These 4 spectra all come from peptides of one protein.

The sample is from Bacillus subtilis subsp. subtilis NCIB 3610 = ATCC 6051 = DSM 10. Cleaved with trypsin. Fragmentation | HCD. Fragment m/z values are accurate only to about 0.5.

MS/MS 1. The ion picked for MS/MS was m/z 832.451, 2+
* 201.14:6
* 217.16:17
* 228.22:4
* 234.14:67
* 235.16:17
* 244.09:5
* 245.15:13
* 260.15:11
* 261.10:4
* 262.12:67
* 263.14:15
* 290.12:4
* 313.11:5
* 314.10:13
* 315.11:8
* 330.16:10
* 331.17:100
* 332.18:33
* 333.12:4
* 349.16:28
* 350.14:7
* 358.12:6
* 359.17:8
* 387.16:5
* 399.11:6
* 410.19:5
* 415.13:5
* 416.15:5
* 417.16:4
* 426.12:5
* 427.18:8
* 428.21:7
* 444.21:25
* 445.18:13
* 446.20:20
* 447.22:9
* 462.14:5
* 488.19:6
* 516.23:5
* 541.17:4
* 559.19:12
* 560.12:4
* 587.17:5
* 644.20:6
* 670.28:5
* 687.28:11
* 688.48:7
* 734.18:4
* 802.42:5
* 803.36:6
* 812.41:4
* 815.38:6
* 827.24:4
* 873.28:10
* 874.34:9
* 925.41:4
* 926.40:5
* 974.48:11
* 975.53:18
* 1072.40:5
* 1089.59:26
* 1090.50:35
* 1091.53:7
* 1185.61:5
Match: NFSILDTADQLSVIK - 99%
Ion assignments: 260.15 (y2 +IK), 359.17 (y3 +V), 446.20 (y4 +S), 559.19 (y5 +L), 687.28 (y6 +Q), 802.42 (y7 +D), 873.28 (y8 +A), 974.48 (y9 +T), 1089.59 (y10 +D), 262.12 (b2 +NF), 349.16 (b3 +S), 462.14 (b4 +I), 670.28 (y6-NH3), 1072.40 (y10-NH3), 1185.61 (y11-NH3), 244.09 (b2-H2O), 245.15 (b2-NH3), 331.17 (b3-H2O), 444.21 (b4-H2O), 234.14 (a2), 350.14 (b3 isotope), 560.12 (y5 isotope)

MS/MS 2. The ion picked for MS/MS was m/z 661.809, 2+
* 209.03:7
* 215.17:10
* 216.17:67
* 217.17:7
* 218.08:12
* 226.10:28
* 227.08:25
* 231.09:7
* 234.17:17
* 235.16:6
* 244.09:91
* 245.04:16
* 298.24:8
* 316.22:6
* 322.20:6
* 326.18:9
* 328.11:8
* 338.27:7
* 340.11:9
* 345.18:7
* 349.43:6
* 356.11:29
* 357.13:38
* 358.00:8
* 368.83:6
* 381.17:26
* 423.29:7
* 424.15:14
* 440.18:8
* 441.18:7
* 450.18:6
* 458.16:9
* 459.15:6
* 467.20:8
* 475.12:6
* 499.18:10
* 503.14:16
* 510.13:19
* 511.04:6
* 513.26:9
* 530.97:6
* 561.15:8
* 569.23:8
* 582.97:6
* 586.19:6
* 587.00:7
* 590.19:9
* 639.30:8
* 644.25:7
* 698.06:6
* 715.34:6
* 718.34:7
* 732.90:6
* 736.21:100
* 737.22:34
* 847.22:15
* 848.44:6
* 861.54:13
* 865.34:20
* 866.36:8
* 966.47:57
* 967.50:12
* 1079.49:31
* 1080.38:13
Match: NELTEPEEFSK - 99%
Ion assignments: 234.17 (y2 +SK), 381.17 (y3 +F), 510.13 (y4 +E), 639.30 (y5 +E), 736.21 (y6 +P), 368.83 (y6^2+), 865.34 (y7 +E), 966.47 (y8 +T), 1079.49 (y9 +L), 244.09 (b2 +NE), 357.13 (b3 +L), 458.16 (b4 +T), 718.34 (y6-H2O), 424.15 (y7-H2O^2+), 226.10 (b2-H2O), 340.11 (b3-NH3), 440.18 (b4-H2O), 569.23 (b5-H2O), 216.17 (a2), 358.00 (b3 isotope), 511.04 (y4 isotope), 737.22 (y6 isotope), 866.36 (y7 isotope), 967.50 (y8 isotope), 1080.38 (y9 isotope)

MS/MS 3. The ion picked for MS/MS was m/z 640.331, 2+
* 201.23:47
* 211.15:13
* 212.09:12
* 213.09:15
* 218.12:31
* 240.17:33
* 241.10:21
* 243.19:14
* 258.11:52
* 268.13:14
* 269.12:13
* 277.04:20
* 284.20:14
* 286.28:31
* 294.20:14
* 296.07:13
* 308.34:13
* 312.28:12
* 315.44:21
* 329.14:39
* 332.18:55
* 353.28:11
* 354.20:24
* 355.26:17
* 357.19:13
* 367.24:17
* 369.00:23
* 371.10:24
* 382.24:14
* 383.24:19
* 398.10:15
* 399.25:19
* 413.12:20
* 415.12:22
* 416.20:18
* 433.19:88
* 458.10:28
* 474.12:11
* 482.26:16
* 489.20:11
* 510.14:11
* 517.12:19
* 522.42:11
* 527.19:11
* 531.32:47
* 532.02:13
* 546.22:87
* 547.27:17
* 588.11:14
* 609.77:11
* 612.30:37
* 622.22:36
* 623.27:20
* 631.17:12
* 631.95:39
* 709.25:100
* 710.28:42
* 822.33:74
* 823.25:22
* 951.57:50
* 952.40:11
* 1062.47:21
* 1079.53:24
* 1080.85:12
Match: AEQELYLTNAK - 99%
Ion assignments: 218.12 (y2 +AK), 332.18 (y3 +N), 433.19 (y4 +T), 546.22 (y5 +L), 709.25 (y6 +Y), 822.33 (y7 +L), 951.57 (y8 +E), 1079.53 (y9 +Q), 329.14 (b3 +AEQ), 458.10 (b4 +E), 1062.47 (b9), 631.17 (parent-H2O^2+), 547.27 (y5 isotope), 710.28 (y6 isotope), 823.25 (y7 isotope), 952.40 (y8 isotope)

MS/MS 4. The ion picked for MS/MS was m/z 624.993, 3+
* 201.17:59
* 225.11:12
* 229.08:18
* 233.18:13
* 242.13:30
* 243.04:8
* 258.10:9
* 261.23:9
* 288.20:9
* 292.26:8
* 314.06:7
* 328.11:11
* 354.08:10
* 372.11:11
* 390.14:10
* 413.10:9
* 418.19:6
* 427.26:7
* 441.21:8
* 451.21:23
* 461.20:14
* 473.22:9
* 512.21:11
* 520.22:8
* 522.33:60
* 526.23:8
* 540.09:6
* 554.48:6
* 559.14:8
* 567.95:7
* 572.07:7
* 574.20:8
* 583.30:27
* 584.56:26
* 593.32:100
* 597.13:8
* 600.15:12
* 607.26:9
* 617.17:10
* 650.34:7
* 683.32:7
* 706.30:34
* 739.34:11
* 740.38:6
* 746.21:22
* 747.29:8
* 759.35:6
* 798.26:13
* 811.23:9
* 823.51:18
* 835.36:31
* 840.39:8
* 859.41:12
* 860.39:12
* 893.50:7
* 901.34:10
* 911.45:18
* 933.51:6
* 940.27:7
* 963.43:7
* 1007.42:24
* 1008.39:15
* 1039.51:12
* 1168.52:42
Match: FIAEIPDDLLENLNEK - 99%
Ion assignments: 390.14 (y3 +NEK), 617.17 (y5 +NL), 746.21 (y6 +E), 859.41 (y7 +L), 650.34 (y11^2+), 261.23 (b2 +FI), 461.20 (b4 +AE), 574.20 (b5 +I), 901.34 (b8 +PDD), 451.21 (b8^2+), 258.10 (y2-H2O), 372.11 (y3-H2O), 314.06 (b3-H2O), 233.18 (a2), 747.29 (y6 isotope)

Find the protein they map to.
ATP-dependent DNA helicase PcrA (pcrA, O34580).

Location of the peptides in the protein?
NFSILDTADQLSVIK (112-126), NELTEPEEFSK (153-163), AEQELYLTNAK (612-622), FIAEIPDDLLENLNEK (638-653).

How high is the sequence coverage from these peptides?
7% coverage, from 53 of 739 residues.